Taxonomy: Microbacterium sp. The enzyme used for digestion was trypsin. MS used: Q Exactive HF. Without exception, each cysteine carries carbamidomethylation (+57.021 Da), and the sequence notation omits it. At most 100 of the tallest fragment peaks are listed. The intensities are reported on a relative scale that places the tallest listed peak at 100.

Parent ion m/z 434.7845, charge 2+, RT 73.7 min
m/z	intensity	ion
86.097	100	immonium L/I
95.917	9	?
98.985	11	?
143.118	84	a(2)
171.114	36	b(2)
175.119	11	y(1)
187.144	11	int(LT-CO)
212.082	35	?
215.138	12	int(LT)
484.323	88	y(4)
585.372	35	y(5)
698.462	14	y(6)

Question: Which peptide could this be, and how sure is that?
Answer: GLLTPVLR
Confidence: 0.99

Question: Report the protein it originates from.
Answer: Dihydrolipoamide acetyltransferase component of pyruvate dehydrogenase complex (MLI01_19820, A0A4Y4BAF7, Microbacterium maritypicum), residues 456 to 463; the same sequence is also encoded elsewhere (other genes: 1).

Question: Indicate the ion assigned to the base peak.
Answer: The peak at m/z 86.097 is assigned to immonium L/I, which represents the immonium ion of leucine or isoleucine.